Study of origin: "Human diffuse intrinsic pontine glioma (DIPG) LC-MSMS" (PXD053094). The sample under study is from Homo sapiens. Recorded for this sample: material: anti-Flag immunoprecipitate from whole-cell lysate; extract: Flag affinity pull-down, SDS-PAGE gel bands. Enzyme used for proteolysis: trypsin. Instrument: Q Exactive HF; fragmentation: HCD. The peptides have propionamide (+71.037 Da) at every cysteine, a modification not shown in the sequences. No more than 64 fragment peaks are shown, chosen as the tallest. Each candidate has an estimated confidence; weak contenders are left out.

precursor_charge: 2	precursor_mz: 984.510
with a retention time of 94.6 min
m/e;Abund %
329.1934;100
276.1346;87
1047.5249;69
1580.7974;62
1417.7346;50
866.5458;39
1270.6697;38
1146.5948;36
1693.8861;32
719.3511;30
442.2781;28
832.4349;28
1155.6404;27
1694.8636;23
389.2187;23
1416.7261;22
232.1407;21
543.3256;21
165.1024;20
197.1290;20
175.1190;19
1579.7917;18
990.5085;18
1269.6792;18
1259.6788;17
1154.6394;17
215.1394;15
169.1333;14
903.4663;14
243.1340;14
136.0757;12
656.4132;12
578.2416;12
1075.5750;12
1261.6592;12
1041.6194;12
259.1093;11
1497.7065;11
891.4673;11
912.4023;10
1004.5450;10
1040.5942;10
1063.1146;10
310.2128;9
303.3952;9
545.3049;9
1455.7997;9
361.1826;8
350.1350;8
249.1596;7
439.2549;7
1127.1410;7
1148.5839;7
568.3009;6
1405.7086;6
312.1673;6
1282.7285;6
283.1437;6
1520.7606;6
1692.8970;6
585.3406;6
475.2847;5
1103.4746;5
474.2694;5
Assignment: FQIYFDNCPLLTIPGR - secure
Modifications: only the fixed ones
Calculated monoisotopic mass: 1966.9975 Da
Matched intensity: 36%
Cleavages seen: 12 of 15
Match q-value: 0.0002
Annotation: 136.0757 immonium Y | 175.1190 y1 | 232.1407 y2 | 259.1093 b2-NH3 | 276.1346 b2 | 312.1673 y3-NH3 | 329.1934 y3 | 389.2187 b3 | 442.2781 y4 | 543.3256 y5 | 656.4132 y6 | 866.5458 y8 | 1040.5942 y9 | 1154.6394 y10 | 1416.7261 y12 | 1579.7917 y13